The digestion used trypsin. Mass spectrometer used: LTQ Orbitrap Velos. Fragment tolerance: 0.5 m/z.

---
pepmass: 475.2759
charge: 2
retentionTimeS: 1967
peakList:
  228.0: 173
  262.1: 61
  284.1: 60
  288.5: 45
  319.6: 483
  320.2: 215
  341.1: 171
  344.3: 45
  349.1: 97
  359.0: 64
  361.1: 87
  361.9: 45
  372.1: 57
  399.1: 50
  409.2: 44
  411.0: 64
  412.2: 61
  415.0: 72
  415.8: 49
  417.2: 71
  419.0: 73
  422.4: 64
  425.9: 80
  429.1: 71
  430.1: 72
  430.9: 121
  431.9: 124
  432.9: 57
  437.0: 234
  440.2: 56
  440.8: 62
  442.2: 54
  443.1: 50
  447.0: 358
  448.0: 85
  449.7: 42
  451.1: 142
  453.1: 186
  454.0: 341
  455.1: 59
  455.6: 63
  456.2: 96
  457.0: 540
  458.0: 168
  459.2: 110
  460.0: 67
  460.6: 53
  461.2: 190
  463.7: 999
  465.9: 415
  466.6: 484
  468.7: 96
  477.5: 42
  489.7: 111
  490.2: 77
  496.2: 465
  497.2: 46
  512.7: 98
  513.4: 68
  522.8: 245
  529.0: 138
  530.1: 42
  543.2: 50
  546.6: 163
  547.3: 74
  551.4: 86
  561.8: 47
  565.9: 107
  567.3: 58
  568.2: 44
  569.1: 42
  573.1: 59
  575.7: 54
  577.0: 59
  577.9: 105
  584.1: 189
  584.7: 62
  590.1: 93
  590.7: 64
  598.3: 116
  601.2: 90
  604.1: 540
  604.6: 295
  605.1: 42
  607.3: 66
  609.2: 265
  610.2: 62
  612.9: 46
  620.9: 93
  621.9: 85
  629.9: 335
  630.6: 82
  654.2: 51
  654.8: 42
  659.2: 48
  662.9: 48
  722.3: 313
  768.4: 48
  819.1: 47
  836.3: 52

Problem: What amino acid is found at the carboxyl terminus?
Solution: Arginine (R)

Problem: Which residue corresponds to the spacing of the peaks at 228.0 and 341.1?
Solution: gap=113.1; residue=leucine or isoleucine (L/I); residue mass=113.1

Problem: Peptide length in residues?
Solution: The peptide is 8 residues long.

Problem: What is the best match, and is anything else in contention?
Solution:
  INLLFSSR [0.98]

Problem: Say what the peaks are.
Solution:
- 228.0: b2
- 262.1: y2
- 341.1: b3
- 349.1: y3
- 466.6: parent-H2O(2+)
- 496.2: y4
- 497.2: y4 13C
- 601.2: b5
- 609.2: y5
- 610.2: y5 13C
- 722.3: y6
- 836.3: y7

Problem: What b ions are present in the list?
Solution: b2, b3 and b5.

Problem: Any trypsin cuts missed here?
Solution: Missed cleavages: none.

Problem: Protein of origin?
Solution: Complement C4-A (C4A, P0C0L4), residues 130 to 137 (not unique: other genes encoding it, 1).

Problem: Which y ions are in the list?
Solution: y2, y3, y4, y5, y6 and y7.